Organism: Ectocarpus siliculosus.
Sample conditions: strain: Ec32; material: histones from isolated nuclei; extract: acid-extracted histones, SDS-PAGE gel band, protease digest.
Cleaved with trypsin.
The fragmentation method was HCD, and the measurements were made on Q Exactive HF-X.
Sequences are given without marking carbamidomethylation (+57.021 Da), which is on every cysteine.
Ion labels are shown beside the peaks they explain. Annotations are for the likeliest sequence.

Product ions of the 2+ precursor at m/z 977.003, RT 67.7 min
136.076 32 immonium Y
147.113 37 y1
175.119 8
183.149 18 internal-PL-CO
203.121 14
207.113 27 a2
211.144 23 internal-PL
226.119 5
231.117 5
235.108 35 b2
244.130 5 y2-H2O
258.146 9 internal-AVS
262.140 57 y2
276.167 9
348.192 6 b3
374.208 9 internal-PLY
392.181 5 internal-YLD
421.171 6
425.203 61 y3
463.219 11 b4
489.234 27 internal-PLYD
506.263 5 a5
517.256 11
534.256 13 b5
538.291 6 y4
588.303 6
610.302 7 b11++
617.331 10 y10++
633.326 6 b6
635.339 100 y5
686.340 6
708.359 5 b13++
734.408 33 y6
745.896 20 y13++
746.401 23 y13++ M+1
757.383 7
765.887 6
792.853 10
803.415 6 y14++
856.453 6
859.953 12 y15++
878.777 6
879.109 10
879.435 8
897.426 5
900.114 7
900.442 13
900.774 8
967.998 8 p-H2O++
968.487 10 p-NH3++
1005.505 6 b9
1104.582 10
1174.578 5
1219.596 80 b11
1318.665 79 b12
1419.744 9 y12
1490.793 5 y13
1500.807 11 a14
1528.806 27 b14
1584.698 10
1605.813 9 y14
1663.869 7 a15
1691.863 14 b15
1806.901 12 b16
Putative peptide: AYLDAVSERVDVPLYDK
Confidence in the match: confident
Mods: none | Calculated monoisotopic mass: 1951.9891 Da | Bonds covered: 13 of 16 | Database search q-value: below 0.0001 | Source protein: Glutaredoxin 2 (Esi_0256_0009, D7FTR2) | Protein positions: 224-240 | Taxon: Ectocarpus siliculosus | Residues whose order the peaks leave open: A1-Y2, E8-R9, V10-D11